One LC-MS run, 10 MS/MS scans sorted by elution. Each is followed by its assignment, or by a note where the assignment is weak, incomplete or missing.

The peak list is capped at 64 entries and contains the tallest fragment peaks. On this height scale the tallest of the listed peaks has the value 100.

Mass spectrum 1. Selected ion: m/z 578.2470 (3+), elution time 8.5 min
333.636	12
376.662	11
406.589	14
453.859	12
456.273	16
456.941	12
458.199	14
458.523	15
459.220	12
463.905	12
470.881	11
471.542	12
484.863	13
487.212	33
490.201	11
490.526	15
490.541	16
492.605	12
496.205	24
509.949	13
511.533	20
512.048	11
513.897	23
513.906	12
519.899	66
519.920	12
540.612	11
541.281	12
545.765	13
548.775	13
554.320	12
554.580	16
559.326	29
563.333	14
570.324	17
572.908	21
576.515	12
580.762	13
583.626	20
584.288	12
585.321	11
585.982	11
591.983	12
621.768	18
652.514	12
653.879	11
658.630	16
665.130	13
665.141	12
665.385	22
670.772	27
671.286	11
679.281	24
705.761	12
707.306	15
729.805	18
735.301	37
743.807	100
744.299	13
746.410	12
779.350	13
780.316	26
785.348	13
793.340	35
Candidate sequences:
- [+42.0106]-AHYHDNYGKNDEVE - probable
Mods: acetylation on the N-terminus
Matched intensity: 24%
Cleavages seen: 6 of 13
Source protein: Uricase (Uox, P25688)
Protein's organism: Mus musculus
Peak labels: b5²⁺ at 333.636 | b10²⁺ at 621.768 | b11-NH3²⁺ at 670.772 | b11²⁺ at 679.281 | b12-NH3²⁺ at 735.301 | b12²⁺ at 743.807 | b6 at 780.316 | b13²⁺ at 793.340

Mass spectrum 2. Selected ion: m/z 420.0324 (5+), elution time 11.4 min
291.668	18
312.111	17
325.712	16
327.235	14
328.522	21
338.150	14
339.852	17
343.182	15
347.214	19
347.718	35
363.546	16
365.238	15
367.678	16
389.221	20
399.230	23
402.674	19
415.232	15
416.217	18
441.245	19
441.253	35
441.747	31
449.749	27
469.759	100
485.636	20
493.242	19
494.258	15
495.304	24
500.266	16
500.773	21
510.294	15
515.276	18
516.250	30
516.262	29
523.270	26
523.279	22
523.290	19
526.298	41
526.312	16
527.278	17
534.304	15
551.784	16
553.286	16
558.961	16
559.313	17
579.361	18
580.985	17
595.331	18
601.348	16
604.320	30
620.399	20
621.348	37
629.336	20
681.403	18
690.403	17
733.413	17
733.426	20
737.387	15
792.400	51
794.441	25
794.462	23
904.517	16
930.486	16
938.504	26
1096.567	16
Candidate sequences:
- RFDGKKPDTLGSNTRLYK - probable
Mods: none
Matched intensity: 19%
Cleavages seen: 5 of 17
Source protein: UDP-glucuronosyltransferase (Ugt2b1, Q8R084)
Protein's organism: Mus musculus
Peak labels: y7²⁺ at 441.245 | y8²⁺ at 469.759 | b9²⁺ at 523.279 | y9²⁺ at 526.298 | TRLY internal at 534.304 | y4 at 579.361 | b5 at 604.320 | y8 at 938.504

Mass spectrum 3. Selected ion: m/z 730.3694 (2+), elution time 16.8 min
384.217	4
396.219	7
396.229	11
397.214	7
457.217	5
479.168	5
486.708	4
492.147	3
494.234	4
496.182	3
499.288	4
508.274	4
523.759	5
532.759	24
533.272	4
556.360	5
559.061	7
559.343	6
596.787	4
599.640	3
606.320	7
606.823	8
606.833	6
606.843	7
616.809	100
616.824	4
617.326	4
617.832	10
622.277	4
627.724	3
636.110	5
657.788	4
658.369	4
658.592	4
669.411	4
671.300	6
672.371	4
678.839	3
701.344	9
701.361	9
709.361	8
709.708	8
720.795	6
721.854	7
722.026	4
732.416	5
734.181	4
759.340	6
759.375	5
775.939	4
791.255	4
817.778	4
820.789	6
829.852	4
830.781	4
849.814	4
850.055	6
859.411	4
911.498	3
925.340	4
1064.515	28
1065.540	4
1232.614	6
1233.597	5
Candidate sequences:
- GGLPAPEHSDNPLR - uncertain
Peak labels: b5 at 396.229 | y9-H2O²⁺ at 523.759 | y9²⁺ at 532.759 | y11²⁺ at 616.809 | y6 at 701.361 | precursor-NH3²⁺ at 721.854 | b8 at 759.375 | y9 at 1064.515 | y11 at 1232.614

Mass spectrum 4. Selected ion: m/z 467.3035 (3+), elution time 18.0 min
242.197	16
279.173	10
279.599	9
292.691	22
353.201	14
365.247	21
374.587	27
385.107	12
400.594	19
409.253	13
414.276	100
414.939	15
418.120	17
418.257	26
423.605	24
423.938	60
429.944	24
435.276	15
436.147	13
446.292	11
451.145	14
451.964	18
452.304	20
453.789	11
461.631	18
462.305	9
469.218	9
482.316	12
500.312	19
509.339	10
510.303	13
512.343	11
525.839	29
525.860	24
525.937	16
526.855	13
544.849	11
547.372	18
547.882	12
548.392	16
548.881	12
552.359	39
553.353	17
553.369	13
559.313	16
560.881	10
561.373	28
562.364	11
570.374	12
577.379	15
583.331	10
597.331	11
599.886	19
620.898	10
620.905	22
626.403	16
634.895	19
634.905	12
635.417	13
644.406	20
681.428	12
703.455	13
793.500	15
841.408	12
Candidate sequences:
- RLSARPKIKAFL - probable
Mods: none
Matched intensity: 18%
Cleavages seen: 5 of 11
Peak labels: a2 at 242.197 | y2 at 279.173 | b5²⁺ at 292.691 | precursor-NH3³⁺ at 461.631 | b9²⁺ at 525.839 | b10-H2O²⁺ at 552.359 | b10²⁺ at 561.373 | b11-NH3²⁺ at 626.403 | b11²⁺ at 634.905 | b6 at 681.428

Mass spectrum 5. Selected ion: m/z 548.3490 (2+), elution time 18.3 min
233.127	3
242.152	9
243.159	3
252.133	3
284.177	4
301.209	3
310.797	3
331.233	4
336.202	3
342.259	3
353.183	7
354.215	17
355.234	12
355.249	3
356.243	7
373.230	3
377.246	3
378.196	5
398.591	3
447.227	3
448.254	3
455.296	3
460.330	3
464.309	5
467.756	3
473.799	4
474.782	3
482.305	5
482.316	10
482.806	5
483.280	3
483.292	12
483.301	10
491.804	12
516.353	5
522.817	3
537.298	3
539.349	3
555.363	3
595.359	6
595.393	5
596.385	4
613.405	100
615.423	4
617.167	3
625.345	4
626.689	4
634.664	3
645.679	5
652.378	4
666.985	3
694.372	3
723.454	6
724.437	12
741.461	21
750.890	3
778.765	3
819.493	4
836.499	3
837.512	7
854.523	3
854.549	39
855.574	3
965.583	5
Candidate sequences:
- LQLQPGKAKL - secure
Mods: none
Matched intensity: 61%
Cleavages seen: 8 of 9
Source protein: Sterol carrier protein 2 (Scp2, P32020)
Protein's organism: Mus musculus
Peak labels: b2 at 242.152 | y3 at 331.233 | PGKA internal at 354.215 | b3 at 355.234 | a4 at 455.296 | b9-H2O²⁺ at 473.799 | b9²⁺ at 482.806 | b4 at 483.292 | y9²⁺ at 491.804 | y5 at 516.353 | precursor-H2O²⁺ at 539.349 | y6-NH3 at 596.385 | y6 at 613.405 | y7-NH3 at 724.437 | y7 at 741.461 | b8 at 836.499 | y8-NH3 at 837.512 | y8 at 854.549 | y9-NH3 at 965.583

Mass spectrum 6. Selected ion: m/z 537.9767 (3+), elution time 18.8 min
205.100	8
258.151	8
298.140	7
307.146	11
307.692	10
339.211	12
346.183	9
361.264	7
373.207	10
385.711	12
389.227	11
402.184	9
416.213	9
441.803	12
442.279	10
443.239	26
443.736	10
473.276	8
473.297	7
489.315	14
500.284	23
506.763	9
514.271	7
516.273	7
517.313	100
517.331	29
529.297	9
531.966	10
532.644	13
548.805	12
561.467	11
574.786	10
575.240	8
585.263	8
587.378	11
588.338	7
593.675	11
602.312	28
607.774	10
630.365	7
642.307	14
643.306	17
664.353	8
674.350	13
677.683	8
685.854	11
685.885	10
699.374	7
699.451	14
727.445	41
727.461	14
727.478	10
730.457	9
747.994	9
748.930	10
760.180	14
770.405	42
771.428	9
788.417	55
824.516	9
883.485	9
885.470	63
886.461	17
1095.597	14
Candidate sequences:
- KIFGAPLPAESKEKP - secure
Mods: none
Matched intensity: 50%
Cleavages seen: 7 of 14
Source protein: Activator of basal transcription 1 (Abt1, Q9QYL7)
Protein's organism: Mus musculus
Peak labels: PAE internal at 298.140 | b6²⁺ at 307.692 | a3 at 361.264 | y3 at 373.207 | y7-H2O²⁺ at 385.711 | AESK internal at 416.213 | y8²⁺ at 443.239 | SKEK internal at 473.276 | b5-NH3 at 500.284 | b5 at 517.313 | precursor-H2O³⁺ at 531.966 | y5 at 588.338 | PAESKE internal at 642.307 | y6-H2O at 699.374 | b7 at 727.445 | b14²⁺ at 748.930 | y7-H2O at 770.405 | y7 at 788.417 | b8 at 824.516 | y8 at 885.470 | y10 at 1095.597

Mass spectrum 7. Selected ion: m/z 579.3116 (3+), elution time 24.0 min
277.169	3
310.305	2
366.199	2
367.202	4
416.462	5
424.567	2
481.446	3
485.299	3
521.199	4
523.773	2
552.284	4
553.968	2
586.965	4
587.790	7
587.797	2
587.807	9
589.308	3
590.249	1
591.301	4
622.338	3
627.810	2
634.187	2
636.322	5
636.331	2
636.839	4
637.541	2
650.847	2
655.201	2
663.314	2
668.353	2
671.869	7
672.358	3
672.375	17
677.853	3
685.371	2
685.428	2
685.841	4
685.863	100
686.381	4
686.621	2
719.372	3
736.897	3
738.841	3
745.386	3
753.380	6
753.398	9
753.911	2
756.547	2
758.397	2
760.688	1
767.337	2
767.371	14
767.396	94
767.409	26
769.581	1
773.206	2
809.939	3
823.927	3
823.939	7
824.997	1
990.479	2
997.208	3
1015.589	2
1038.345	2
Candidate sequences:
- KGNYAERVGAGAPVYLA - secure
Mods: none
Matched intensity: 50%
Cleavages seen: 8 of 16
Source protein: Histone H2A.J (H2aj, Q8R1M2)
Protein's organism: Mus musculus
Peak labels: y3 at 366.199 | b10²⁺ at 523.773 | b11²⁺ at 552.284 | b12²⁺ at 587.797 | b13-NH3²⁺ at 627.810 | b13²⁺ at 636.331 | b6 at 663.314 | b14²⁺ at 685.863 | b15-H2O²⁺ at 758.397 | b15²⁺ at 767.396 | b16²⁺ at 823.939

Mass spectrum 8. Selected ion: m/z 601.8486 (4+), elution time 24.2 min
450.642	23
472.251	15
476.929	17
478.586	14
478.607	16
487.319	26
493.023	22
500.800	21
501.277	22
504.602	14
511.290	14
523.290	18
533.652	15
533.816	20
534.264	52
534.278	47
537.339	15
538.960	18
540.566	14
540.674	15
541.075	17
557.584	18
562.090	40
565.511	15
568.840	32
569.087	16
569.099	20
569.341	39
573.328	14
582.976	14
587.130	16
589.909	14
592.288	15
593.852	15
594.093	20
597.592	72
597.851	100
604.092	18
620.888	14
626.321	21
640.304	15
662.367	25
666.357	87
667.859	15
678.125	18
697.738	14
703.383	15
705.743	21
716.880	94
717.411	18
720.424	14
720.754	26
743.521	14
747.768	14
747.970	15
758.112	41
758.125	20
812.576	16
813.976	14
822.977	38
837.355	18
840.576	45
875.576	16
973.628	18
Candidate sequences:
- RVYDKVQNEAKTPLKKFLLN - probable
Mods: none
Matched intensity: 29%
Cleavages seen: 7 of 19
Source protein: Long-chain-fatty-acid--CoA ligase 5 (Acsl5, Q8JZR0)
Protein's organism: Mus musculus
Peak labels: b4 at 534.264 | y9²⁺ at 537.339 | precursor-NH3⁴⁺ at 597.592 | b5 at 662.367 | b11²⁺ at 666.357 | b12²⁺ at 716.880 | b18³⁺ at 720.424 | b18³⁺ 13C at 720.754 | b19³⁺ at 758.112 | y14-NH3²⁺ at 813.976 | y7 at 875.576

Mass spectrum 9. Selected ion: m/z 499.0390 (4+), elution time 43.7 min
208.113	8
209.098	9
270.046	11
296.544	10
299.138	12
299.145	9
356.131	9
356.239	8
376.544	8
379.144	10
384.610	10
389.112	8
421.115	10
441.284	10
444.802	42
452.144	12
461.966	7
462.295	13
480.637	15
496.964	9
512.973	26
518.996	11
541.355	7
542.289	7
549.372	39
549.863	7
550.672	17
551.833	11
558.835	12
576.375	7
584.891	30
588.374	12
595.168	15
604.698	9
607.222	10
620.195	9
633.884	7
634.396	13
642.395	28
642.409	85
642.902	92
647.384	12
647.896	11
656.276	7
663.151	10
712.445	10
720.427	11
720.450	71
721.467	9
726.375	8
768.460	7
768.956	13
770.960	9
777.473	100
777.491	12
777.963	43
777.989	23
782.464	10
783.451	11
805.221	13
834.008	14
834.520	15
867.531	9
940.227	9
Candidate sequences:
- YYLNGVDALRLKLWLR - probable
Mods: none
Matched intensity: 36%
Cleavages seen: 6 of 15
Source protein: N-alpha-acetyltransferase 30 (Naa30, Q8CES0)
Protein's organism: Mus musculus
Peak labels: a2 at 299.138 | y12³⁺ at 480.637 | LKLW internal at 541.355 | y8²⁺ at 549.372 | y9-NH3²⁺ at 576.375 | y9²⁺ at 584.891 | y10²⁺ at 642.409 | y12²⁺ at 720.450 | y13-H2O²⁺ at 768.460 | y13-NH3²⁺ at 768.956 | y13²⁺ at 777.473 | y14²⁺ at 834.008

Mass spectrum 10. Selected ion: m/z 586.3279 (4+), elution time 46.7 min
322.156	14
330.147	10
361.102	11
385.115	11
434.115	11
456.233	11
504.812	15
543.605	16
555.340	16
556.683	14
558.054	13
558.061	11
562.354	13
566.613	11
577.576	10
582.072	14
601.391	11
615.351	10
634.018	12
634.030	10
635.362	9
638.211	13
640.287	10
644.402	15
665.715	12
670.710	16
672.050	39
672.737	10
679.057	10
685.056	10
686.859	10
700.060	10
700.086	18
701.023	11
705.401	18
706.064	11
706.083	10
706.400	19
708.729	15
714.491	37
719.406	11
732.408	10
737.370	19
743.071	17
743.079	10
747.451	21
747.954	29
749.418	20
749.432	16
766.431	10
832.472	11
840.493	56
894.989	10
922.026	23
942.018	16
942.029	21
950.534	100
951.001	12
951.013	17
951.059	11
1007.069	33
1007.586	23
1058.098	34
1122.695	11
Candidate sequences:
- PMTLGYWNTRGLTHSIRLLL - probable
Mods: none
Matched intensity: 39%
Cleavages seen: 8 of 19
Source protein: Glutathione S-transferase Mu 3 (Gstm3, P19639)
Protein's organism: Mus musculus
Peak labels: b3 at 330.147 | b14³⁺ at 543.605 | precursor-NH3⁴⁺ at 582.072 | y16³⁺ at 634.018 | b12-H2O²⁺ at 686.859 | y18³⁺ at 705.401 | y6 at 714.491 | b13-H2O²⁺ at 737.370 | y13²⁺ at 747.451 | y13²⁺ 13C at 747.954 | y14²⁺ at 840.493 | y15²⁺ at 922.026 | y16-NH3²⁺ at 942.018 | y16²⁺ at 950.534 | y17²⁺ at 1007.069 | y10 at 1122.695

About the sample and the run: The sample originates from Mus musculus. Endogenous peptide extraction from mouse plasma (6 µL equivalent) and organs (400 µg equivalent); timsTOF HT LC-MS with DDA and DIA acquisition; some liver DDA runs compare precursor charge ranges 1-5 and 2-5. No protease step here; the peptides were measured undigested. Analysis was carried out on timsTOF HT.